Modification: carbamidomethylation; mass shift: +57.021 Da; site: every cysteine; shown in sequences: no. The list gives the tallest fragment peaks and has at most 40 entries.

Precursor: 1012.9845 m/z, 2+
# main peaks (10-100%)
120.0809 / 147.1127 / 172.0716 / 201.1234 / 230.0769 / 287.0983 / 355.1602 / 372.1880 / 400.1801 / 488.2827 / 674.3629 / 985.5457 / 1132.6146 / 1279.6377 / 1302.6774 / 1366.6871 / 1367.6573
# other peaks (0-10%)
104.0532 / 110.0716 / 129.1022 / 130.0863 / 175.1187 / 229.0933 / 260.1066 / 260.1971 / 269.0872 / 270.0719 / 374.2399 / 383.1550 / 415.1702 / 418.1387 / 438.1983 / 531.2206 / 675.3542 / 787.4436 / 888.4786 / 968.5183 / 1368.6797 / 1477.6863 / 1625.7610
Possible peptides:
* GNDIMQSM[+15.9949]FPTLWNNIK [almost certain]
Modifications: oxidation on M8 | Formula: C89H137N23O27S2 | Monoisotopic mass: 2023.9496 Da | Mass error: +2.4 ppm | Share of listed intensity explained: 86% | Cleavages seen: 14 of 16 | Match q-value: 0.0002 | Organism: Danio rerio | Precursor neutral mass: 2023.954 Da
Ion assignments: 147.1127 y1+ | 260.1971 y2+ | 374.2399 y3+ | 488.2827 y4+ | 674.3629 y5+ | 787.4436 y6+ | 985.5457 y8+ | 1132.6146 y9+ | 1279.6377 y10+ | 1366.6871 y11+ | 1625.7610 y13+ | 172.0716 b2+ | 287.0983 b3+ | 400.1801 b4+ | 531.2206 b5+ | 129.1022 y1-H2O+ | 130.0863 y1-NH3+ | 968.5183 y8-NH3+ | 1302.6774 y11-CH4SO+ | 269.0872 b3-H2O+ | 270.0719 b3-NH3+ | 383.1550 b4-NH3+ | 372.1880 a4+ | 229.0933 internal NN | 230.0769 internal ND | 260.1066 internal MQ | 415.1702 internal WNN | 104.0532 imm(M) | 120.0809 imm(F)

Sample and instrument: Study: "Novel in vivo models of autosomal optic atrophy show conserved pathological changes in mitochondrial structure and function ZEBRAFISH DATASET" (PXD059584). Species: Danio rerio. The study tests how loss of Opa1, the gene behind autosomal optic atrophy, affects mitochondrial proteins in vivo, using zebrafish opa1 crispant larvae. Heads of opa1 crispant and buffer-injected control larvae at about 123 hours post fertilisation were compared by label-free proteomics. Experimental condition: material: larval heads. Cleavage enzyme: trypsin. Spectra were acquired on Q Exactive. Fragment peaks have been charge-reduced to 1+ wherever their charge could be determined.